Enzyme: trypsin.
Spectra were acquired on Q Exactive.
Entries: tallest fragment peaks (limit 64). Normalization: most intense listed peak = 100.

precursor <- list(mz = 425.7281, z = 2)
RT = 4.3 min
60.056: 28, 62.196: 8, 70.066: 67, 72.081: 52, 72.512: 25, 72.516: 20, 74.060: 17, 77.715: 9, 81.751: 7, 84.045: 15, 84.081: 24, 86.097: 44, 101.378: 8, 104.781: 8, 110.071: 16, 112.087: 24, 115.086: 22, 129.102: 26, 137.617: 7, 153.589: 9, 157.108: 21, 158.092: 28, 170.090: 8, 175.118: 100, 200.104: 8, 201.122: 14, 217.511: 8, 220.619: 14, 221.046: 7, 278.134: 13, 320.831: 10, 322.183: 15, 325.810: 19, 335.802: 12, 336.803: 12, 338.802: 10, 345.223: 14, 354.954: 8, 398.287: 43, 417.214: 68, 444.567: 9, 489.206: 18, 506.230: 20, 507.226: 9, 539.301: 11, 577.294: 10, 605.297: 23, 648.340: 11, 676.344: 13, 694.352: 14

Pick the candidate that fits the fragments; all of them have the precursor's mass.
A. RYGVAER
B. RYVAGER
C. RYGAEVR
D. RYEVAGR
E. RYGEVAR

Best fit: E
Matches among the b and y ions: 3 for A, 3 for B, 3 for C, 3 for D and 6 for E.

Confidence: 0.98
Explained peaks:
72.081 → immonium V
84.045 → immonium E-H2O
112.087 → immonium R-NH3
157.108 → y1-H2O
158.092 → y1-NH3
175.118 → y1
345.223 → y3
417.214 → precursor-NH3++
489.206 → b4-NH3
506.230 → b4
605.297 → b5
648.340 → a6
676.344 → b6
694.352 → y6